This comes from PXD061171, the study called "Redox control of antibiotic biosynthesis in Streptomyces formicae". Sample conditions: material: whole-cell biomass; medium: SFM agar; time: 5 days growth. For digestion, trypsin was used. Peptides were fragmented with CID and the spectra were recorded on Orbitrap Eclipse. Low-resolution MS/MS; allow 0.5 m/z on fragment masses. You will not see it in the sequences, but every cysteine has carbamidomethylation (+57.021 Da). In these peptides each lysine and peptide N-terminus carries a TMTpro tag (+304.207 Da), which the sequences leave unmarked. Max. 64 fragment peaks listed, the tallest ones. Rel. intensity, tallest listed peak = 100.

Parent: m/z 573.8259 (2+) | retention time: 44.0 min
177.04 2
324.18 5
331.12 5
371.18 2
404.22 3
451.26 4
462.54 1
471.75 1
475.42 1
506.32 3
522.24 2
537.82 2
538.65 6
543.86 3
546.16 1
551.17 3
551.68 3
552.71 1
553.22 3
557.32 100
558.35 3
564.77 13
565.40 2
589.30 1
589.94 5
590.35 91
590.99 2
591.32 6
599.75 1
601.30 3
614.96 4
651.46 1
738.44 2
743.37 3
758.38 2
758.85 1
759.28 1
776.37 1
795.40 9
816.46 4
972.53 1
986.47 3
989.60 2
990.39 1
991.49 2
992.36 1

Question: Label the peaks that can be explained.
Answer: 331.12 -> y3, 404.22 -> b1, 557.32 -> y5, 558.35 -> y5 isotope, 564.77 -> parent-H2O++, 590.35 -> b3, 743.37 -> y7, 816.46 -> b5, 972.53 -> b7

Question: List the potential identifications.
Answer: VADPEVGR
Conf.: highly likely, 90%

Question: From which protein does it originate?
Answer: Putative secreted protein (KY5_2989, A0A291Q938), residues 492 to 499.

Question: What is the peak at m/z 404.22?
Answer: The ion b1 gives the peak at m/z 404.22; it corresponds to the first residue (V), charge 1+.

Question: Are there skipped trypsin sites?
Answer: The peptide contains none.

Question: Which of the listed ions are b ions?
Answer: b1, b3, b5 and b7.